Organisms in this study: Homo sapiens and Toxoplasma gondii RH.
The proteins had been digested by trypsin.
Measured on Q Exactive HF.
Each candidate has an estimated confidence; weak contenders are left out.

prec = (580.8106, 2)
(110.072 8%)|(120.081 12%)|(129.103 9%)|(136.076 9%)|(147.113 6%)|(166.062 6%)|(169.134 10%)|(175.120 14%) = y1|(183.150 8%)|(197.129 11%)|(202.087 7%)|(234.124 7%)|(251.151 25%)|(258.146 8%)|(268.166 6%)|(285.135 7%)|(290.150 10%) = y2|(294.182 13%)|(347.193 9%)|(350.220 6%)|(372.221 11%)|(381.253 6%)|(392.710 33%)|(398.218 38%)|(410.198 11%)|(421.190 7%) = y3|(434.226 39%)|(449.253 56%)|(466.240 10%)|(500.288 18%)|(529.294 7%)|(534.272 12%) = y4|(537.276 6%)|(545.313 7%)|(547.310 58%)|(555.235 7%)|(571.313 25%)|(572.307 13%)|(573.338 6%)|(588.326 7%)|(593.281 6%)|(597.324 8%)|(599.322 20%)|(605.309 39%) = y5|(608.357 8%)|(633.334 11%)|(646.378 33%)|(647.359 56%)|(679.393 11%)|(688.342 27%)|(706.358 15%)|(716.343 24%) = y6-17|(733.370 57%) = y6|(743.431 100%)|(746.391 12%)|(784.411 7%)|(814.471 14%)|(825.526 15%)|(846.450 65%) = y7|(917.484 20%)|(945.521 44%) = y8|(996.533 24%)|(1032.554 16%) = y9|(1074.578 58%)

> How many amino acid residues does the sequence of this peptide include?
Residues: 10.

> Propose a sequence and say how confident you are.
QSVLQALMDR 0.99

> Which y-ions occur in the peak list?
y1, y2, y3, y4, y5, y6, y7, y8 and y9.